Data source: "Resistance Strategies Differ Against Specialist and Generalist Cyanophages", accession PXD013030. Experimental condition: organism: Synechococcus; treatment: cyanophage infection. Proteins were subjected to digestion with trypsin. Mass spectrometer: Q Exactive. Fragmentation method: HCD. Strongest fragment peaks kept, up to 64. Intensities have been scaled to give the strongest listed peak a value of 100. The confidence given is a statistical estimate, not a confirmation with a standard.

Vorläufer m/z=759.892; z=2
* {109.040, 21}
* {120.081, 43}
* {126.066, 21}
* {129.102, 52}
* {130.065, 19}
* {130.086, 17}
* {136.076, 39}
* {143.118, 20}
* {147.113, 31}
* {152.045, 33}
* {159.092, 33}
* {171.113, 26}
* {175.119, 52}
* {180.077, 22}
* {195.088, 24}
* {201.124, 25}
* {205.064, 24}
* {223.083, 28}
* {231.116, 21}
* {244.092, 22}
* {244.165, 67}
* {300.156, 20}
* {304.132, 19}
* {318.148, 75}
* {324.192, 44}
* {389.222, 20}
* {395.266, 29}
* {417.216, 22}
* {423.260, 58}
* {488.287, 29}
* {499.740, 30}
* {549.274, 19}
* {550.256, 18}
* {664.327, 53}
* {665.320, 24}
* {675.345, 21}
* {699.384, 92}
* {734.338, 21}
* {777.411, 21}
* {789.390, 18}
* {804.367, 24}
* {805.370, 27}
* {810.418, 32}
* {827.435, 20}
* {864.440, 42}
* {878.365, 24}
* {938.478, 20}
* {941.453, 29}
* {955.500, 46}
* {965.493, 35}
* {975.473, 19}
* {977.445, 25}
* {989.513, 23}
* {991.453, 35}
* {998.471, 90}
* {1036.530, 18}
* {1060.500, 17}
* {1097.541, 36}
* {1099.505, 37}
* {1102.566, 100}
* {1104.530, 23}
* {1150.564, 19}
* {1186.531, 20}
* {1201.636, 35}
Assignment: IGM[Oxidation]VFQQPNPFPK
Match confidence: high, 99%
Also possible: none close
Modifications: oxidation on M3
Backbone bonds with an ion: 9 of 12
Measured neutral mass: 1517.769 Da
Fragment matches:
* {109.040, 21} <none>
* {120.081, 43} <imm F>
* {126.066, 21} <none>
* {129.102, 52} <y1-18>
* {130.065, 19} <none>
* {130.086, 17} <y1-17>
* {136.076, 39} <none>
* {143.118, 20} <a2>
* {147.113, 31} <y1>
* {152.045, 33} <none>
* {159.092, 33} <none>
* {171.113, 26} <b2>
* {175.119, 52} <none>
* {180.077, 22} <none>
* {195.088, 24} <none>
* {201.124, 25} <none>
* {205.064, 24} <none>
* {223.083, 28} <none>
* {231.116, 21} <none>
* {244.092, 22} <none>
* {244.165, 67} <y2>
* {300.156, 20} <none>
* {304.132, 19} <int GM[Oxidation]V>
* {318.148, 75} <b3>
* {324.192, 44} <none>
* {389.222, 20} <a4>
* {395.266, 29} <none>
* {417.216, 22} <b4>
* {423.260, 58} <none>
* {488.287, 29} <y4>
* {499.740, 30} <none>
* {549.274, 19} <none>
* {550.256, 18} <none>
* {664.327, 53} <none>
* {665.320, 24} <none>
* {675.345, 21} <none>
* {699.384, 92} <y6>
* {734.338, 21} <none>
* {777.411, 21} <none>
* {789.390, 18} <none>
* {804.367, 24} <none>
* {805.370, 27} <none>
* {810.418, 32} <y7-17>
* {827.435, 20} <y7>
* {864.440, 42} <none>
* {878.365, 24} <none>
* {938.478, 20} <y8-17>
* {941.453, 29} <none>
* {955.500, 46} <y8>
* {965.493, 35} <none>
* {975.473, 19} <none>
* {977.445, 25} <none>
* {989.513, 23} <none>
* {991.453, 35} <none>
* {998.471, 90} <none>
* {1036.530, 18} <none>
* {1060.500, 17} <none>
* {1097.541, 36} <none>
* {1099.505, 37} <none>
* {1102.566, 100} <y9>
* {1104.530, 23} <none>
* {1150.564, 19} <none>
* {1186.531, 20} <none>
* {1201.636, 35} <y10>